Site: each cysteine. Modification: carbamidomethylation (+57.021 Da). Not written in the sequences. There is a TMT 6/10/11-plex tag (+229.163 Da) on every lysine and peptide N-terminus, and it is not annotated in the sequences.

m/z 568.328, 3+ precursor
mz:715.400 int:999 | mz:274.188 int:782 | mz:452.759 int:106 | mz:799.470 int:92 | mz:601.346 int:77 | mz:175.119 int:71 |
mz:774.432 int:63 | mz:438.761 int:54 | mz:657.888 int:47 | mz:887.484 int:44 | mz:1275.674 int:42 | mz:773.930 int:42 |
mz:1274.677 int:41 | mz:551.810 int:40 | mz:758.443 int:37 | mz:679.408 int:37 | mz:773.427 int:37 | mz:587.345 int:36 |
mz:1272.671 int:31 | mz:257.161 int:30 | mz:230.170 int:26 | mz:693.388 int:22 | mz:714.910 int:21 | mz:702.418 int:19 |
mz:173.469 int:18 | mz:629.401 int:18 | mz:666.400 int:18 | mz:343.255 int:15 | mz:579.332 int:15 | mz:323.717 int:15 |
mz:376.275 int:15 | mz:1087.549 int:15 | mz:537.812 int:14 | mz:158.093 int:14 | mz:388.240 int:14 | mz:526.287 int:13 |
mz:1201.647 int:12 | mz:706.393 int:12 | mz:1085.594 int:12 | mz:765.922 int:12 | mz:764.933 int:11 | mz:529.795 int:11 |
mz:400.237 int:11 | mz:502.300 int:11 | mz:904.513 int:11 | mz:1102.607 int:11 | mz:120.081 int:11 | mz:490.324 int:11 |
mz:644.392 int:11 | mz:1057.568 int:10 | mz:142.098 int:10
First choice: IFREEPTVLDVR, probability 0.99
PTMs: only the fixed ones
Formula: C74[13C]4H128N19[15N]O22
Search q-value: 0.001
Source protein: Serine/threonine-protein phosphatase (CHLRE_01g050850v5, A0A2K3E839)
Position in protein: 568-579
Taxon: Chlamydomonas reinhardtii
Matched peaks:
mz:715.400 int:999 [b10++] | mz:274.188 int:782 [y2] | mz:452.759 int:106 [b5++] | mz:799.470 int:92 [y7] | mz:601.346 int:77 [b8++] | mz:175.119 int:71 [y1] |
mz:774.432 int:63 [none] | mz:438.761 int:54 [none] | mz:657.888 int:47 [b9++] | mz:887.484 int:44 [b5-NH3] | mz:1275.674 int:42 [none] | mz:773.930 int:42 [none] |
mz:1274.677 int:41 [none] | mz:551.810 int:40 [b7++] | mz:758.443 int:37 [b4-NH3] | mz:679.408 int:37 [none] | mz:773.427 int:37 [none] | mz:587.345 int:36 [none] |
mz:1272.671 int:31 [none] | mz:257.161 int:30 [y2-NH3] | mz:230.170 int:26 [whole tag] | mz:693.388 int:22 [none] | mz:714.910 int:21 [none] | mz:702.418 int:19 [y6] |
mz:173.469 int:18 [none] | mz:629.401 int:18 [b3-NH3] | mz:666.400 int:18 [none] | mz:343.255 int:15 [b1] | mz:579.332 int:15 [none] | mz:323.717 int:15 [b3++] |
mz:376.275 int:15 [none] | mz:1087.549 int:15 [none] | mz:537.812 int:14 [none] | mz:158.093 int:14 [y1-NH3] | mz:388.240 int:14 [b4++] | mz:526.287 int:13 [internal PTVLD] |
mz:1201.647 int:12 [none] | mz:706.393 int:12 [b10-H2O++] | mz:1085.594 int:12 [b7-NH3] | mz:765.922 int:12 [none] | mz:764.933 int:11 [b11++] | mz:529.795 int:11 [none] |
mz:400.237 int:11 [y7++] | mz:502.300 int:11 [y4] | mz:904.513 int:11 [b5] | mz:1102.607 int:11 [b7] | mz:120.081 int:11 [imm F] | mz:490.324 int:11 [b2] |
mz:644.392 int:11 [none] | mz:1057.568 int:10 [none] | mz:142.098 int:10 [none]

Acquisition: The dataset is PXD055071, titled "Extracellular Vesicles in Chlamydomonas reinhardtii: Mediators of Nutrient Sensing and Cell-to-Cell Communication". The sample derives from Chlamydomonas reinhardtii. Recorded for this sample: material: extracellular vesicles from culture medium. Enzymatic digestion was performed using trypsin. Precursors were fragmented using HCD; instrument: Orbitrap Fusion.